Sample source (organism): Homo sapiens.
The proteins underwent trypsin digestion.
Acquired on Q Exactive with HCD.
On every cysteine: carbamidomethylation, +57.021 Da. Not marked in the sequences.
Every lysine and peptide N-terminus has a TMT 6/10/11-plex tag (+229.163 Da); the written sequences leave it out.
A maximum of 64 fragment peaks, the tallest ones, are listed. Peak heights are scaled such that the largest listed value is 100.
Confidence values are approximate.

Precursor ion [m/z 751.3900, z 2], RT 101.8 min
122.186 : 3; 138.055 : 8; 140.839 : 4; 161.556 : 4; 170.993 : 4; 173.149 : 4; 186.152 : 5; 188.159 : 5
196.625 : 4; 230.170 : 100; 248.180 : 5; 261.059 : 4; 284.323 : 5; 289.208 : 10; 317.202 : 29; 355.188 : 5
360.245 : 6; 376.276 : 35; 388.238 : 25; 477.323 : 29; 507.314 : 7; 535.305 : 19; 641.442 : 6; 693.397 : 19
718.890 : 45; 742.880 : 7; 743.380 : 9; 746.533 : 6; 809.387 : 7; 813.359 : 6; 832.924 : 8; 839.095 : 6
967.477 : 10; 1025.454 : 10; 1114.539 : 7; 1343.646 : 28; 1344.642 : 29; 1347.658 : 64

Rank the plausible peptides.
SAFCNSETK (0.99)

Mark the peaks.
230.170 cleaved tag
376.276 y1
317.202 b1
477.323 y2
388.238 b2
535.305 b3
693.397 y4
289.208 a1
1025.454 b7
967.477 y6
743.380 p-NH3^2 13C
809.387 b5
507.314 a3
742.880 p-NH3^2
1114.539 y7
360.245 a2